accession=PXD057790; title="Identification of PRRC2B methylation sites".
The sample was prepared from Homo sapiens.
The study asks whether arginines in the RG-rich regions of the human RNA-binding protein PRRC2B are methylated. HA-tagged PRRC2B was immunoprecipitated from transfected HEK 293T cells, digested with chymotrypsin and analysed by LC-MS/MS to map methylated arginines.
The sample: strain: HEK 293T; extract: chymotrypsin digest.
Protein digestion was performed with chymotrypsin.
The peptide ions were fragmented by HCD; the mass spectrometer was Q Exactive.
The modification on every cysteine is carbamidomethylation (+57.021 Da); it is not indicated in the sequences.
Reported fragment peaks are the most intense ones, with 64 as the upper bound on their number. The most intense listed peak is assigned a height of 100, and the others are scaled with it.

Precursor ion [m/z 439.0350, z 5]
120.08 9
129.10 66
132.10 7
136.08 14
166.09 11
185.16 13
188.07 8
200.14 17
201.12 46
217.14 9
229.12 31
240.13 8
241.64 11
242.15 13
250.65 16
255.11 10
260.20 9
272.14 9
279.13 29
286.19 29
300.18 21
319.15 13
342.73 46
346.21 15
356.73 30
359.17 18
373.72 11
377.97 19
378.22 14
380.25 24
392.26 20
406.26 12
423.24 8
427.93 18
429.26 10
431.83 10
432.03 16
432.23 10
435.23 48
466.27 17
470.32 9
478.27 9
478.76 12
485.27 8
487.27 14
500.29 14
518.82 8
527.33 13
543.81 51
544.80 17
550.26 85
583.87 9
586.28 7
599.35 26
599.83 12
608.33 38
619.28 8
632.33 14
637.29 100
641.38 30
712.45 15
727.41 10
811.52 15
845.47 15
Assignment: SGRKAVIVKNIDDGTSDRPY (confidence 99%)
Modifications: none; Theoretical neutral mass: 2190.1393 Da; Cleavages seen: 14 of 19; From protein: Large ribosomal subunit protein eL27 (RPL27, P61353); Residues: 19-38; Observed mass: 2190.139 Da; Order not fixed by the main ion series: S1-K4, K9-N10, P19-Y20
Explained peaks: 136.08 = Imm-Y; 200.14 = int KA; 201.12 = int ID-CO; 229.12 = int ID; 241.64 = b5-H2O++; 250.65 = b5++; 272.14 = int DR; 279.13 = y2; 300.18 = b6++; 319.15 = y5++; 356.73 = b7++; 359.17 = int SDR; 406.26 = b8++; 427.93 = b12+++; 429.26 = b4; 435.23 = y3; 466.27 = b13+++; 485.27 = b14+++; 500.29 = b5; 518.82 = b10-NH3++; 527.33 = b10++; 550.26 = y4; 583.87 = b11++; 619.28 = y5-H2O; 637.29 = y5; 641.38 = b12++; 712.45 = b7; 727.41 = b14++; 811.52 = b8